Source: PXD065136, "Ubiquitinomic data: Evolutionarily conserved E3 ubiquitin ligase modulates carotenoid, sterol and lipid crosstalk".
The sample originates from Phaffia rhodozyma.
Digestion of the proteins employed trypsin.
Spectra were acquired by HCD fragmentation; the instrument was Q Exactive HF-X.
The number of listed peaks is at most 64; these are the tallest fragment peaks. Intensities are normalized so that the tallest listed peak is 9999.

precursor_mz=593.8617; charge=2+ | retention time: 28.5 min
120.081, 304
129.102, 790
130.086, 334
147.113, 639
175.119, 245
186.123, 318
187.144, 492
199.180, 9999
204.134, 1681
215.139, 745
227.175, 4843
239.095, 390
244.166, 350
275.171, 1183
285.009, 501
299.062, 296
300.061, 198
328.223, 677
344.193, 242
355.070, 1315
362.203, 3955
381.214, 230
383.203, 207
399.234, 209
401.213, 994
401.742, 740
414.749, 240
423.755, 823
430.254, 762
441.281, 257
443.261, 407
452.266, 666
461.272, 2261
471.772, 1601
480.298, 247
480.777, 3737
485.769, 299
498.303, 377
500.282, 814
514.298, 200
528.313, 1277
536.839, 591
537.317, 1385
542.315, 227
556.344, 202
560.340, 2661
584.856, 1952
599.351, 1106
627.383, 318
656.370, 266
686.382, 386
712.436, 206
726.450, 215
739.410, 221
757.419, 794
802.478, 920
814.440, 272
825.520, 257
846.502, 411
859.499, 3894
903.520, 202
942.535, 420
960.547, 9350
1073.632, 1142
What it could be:
1. ILTGK(+114.04)VVSAGK (prob. 0.99)
Modified residues: a diglycine remnant of ubiquitin on K5
Elemental formula: C52H95N15O16
Calculated monoisotopic mass: 1185.7081 Da
Mass error: +0.6 ppm
Bond coverage: 10 of 10
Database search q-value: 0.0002
Observed mass: 1185.709 Da
What each peak is:
- y1-H2O, 129.102
- y1-NH3, 130.086
- y1, 147.113
- y2-H2O, 186.123
- internal LT-CO, 187.144
- a2, 199.180
- y2, 204.134
- internal LT, 215.139
- b2, 227.175
- y3, 275.171
- b3, 328.223
- y4-H2O, 344.193
- y4, 362.203
- internal TGK(+114.04)-H2O, 383.203
- internal GK(+114.04)V, 399.234
- internal TGK(+114.04), 401.213
- y7++, 401.742
- y8++, 430.254
- internal K(+114.04)VV, 441.281
- y5-H2O, 443.261
- y5, 461.272
- y9-H2O++, 471.772
- y9++, 480.777
- internal GK(+114.04)VV, 498.303
- internal TGK(+114.04)V, 500.282
- internal LTGK(+114.04), 514.298
- y10-H2O++, 528.313
- y10++, 537.317
- y6, 560.340
- parent-H2O++, 584.856
- b5, 627.383
- b6, 726.450
- y7, 802.478
- b7, 825.520
- y8, 859.499
- y9-H2O, 942.535
- y9, 960.547
- y10, 1073.632